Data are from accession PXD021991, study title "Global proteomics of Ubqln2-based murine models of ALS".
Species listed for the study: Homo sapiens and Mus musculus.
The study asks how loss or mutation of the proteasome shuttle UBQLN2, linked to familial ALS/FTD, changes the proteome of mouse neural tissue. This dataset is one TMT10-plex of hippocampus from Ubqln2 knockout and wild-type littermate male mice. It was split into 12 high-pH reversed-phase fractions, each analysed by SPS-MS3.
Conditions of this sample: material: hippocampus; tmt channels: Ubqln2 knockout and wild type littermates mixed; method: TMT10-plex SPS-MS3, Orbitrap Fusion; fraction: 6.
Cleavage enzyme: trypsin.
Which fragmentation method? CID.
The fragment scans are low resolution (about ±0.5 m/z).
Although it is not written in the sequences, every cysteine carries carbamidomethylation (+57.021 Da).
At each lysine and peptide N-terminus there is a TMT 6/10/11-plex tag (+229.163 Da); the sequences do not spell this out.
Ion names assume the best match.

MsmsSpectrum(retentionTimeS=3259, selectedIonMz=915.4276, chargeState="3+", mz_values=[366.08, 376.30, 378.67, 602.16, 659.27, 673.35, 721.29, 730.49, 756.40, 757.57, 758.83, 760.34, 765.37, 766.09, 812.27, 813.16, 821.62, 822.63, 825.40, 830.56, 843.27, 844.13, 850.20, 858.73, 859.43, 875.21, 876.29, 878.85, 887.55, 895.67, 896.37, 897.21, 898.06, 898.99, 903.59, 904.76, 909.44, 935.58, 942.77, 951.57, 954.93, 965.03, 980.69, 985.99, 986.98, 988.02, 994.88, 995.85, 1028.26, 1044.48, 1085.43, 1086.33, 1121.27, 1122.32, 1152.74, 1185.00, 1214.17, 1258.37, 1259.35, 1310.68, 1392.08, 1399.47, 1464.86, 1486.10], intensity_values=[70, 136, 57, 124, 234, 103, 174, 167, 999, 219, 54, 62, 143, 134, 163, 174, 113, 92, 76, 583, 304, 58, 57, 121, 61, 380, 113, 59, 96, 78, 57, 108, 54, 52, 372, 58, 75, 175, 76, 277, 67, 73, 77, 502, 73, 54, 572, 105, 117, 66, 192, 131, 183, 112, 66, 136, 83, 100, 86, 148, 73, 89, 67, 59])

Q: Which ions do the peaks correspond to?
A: y5 (756.40) | b13^2 (830.56) | b17^2 (994.88) | b17-H2O^2 (985.99) | b6 (875.21) | y6 (843.27) | b16^2 (951.57) | y4 (659.27) | y5 M+1 (757.57) | y9 (1085.43) | b8 (1121.27) | y16^2 (935.58) | b11-H2O^2 (721.29) | b11^2 (730.49) | y14^2 (812.27) | b21^2 (1185.00) | b12^2 (766.09) | y9 M+1 (1086.33) | y3 (602.16) | b14^2 (858.73) | y8 (1028.26) | b6 M+1 (876.29) | b8 M+1 (1122.32) | b10^2 (673.35) | b9 (1258.37) | b15^2 (887.55) | y12 (1399.47) | b9 M+1 (1259.35) | y6-H2O (825.40) | p-H2O^3 (909.44) | b5 (760.34) | y6 M+1 (844.13) | y5^2 (378.67)

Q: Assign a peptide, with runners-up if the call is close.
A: CSSPVDMDHSNAEGGQSPGPEK
Estimated probability: 0.99

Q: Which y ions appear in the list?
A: y3, y4, y5, y6, y8, y9, y12, y14 and y16.

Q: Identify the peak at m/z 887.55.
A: m/z 887.55 is assigned as b15^2, that is, the first 15 residues (CSSPVDMDHSNAEGG), charge 2+.

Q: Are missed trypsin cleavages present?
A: Count: 0.

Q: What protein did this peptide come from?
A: Serine/threonine-protein phosphatase 6 regulatory subunit 2 (Ppp6r2, Q8R3Q2, Mus musculus), residues 744 to 765.